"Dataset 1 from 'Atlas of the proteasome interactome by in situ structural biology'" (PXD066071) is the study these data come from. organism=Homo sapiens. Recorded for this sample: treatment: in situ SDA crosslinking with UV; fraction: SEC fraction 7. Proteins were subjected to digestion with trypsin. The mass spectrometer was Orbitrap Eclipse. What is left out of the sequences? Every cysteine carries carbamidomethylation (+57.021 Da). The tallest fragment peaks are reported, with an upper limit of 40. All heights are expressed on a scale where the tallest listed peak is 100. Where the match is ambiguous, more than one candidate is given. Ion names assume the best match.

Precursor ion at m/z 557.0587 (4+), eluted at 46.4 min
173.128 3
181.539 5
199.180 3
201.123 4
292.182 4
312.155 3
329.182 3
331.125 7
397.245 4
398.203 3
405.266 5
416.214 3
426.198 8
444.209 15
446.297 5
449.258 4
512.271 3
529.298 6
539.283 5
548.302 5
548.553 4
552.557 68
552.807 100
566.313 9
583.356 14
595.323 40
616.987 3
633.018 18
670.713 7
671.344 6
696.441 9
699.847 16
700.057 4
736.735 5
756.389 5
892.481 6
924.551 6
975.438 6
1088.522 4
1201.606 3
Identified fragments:
int. SL-CO 173.128
int. SL 201.123
y_5^2 292.182
b_3-NH3 312.155
b_3 329.182
y_7^2 405.266
y_4 446.297
b_5-NH3 512.271
b_5 529.298
prec-H2O^4 552.557
prec-NH3^4 552.807
y_15^3 566.313
y_5 583.356
y_16^3 595.323
y_17^3 633.018
y_18^3 670.713
y_6 696.441
b_13-H2O^2 699.847
b_14-H2O^2 756.389
y_16^2 892.481
y_8 924.551
ID: QSLLSTDREASIDILHSIVK - 90%
Error: -0.3 ppm | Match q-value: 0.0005 | Protein match: 26S proteasome non-ATPase regulatory subunit 11 (PSMD11, O00231) | Neutral mass: 2224.206 Da | Termini: one end was not made by the enzyme | Order taken from the database: Q1-S2, T6-I12, S17-K20